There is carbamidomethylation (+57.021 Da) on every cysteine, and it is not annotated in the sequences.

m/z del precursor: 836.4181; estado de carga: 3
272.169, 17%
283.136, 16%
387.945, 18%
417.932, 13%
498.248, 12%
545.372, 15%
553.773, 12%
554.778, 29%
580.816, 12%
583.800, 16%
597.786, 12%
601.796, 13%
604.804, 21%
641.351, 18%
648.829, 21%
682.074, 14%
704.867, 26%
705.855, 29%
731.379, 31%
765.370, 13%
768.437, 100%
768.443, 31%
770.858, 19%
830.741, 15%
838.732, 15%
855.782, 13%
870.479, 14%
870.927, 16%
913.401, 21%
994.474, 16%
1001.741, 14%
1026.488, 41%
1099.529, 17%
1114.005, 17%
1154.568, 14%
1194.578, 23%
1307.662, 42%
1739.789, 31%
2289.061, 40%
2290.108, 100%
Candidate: VTPPASMNDLPALTDDTPVQTAPR
Certainty: 90%
Chemical formula: C107H175N29O38S
Calculated monoisotopic mass: 2506.2374 Da
Mass error: -1.9 ppm
Bonds covered: 7 of 23
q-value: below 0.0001
Organism: Caulobacter vibrioides
Observed mass: 2506.232 Da
Assignments:
m/z 272.17: y(2)+
m/z 768.44: y(7)+
m/z 1099.53: y(10)+
m/z 913.40: b(9)+
m/z 1026.49: b(10)+
m/z 1194.58: b(12)+
m/z 1307.66: b(13)+
m/z 1739.79: b(17)+
m/z 648.83: y(12)-NH3++
m/z 2290.11: y(22)-NH3+
m/z 830.74: precursor-NH3+++

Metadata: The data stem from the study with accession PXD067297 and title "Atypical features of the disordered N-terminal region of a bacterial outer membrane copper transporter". Species of origin: Caulobacter vibrioides NA1000. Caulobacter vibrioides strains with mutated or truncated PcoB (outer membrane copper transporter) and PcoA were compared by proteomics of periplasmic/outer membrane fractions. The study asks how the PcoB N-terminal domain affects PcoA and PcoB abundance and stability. Experimental condition: strain: NA1000; medium: PYE. enzyme=trypsin. Measurements were performed with timsTOF Pro as the instrument.